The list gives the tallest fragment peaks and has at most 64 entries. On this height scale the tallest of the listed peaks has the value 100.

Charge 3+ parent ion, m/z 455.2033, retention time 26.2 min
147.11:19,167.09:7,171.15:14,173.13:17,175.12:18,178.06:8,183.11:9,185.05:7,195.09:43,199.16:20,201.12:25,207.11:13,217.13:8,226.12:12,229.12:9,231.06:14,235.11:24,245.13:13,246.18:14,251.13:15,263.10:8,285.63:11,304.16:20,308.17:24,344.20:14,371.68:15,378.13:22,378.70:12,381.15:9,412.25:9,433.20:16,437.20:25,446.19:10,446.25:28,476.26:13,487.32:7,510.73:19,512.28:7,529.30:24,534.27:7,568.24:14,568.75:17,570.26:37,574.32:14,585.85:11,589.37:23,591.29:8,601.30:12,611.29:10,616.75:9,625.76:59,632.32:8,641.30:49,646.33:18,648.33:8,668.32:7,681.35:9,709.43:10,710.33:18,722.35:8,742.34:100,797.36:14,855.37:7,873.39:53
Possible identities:
1. IDDFMTAHEER: high, 99%
PTMs: none
Elemental formula: C57H86N16O21S
Monoisotopic mass: 1362.5874 Da
Precursor mass error: +0.5 ppm
Matched intensity: 49%
Cleavages seen: 10 of 10
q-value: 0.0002
Precursor neutral mass: 1362.588 Da
Interpreted peaks: {"742.34": "y6", "625.76": "y10^2+", "873.39": "y7", "641.30": "y5", "570.26": "y4", "437.20": "y7^2+", "201.12": "a2", "235.11": "DF-CO internal", "378.13": "DDF internal", "304.16": "y2", "510.73": "y8^2+", "175.12": "y1", "433.20": "y3", "371.68": "y6^2+", "231.06": "DD internal", "568.24": "y9^2+", "285.63": "y4^2+", "616.75": "y10-H2O^2+", "229.12": "b2", "263.10": "DF internal", "855.37": "y7-H2O"}

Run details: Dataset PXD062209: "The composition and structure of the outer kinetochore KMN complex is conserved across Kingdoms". The sample was taken from Arabidopsis thaliana. The sample: material: cell suspension culture; extract: GSrhino affinity purification, on-bead digest. Proteins were digested with trypsin. Instrument used: Q Exactive.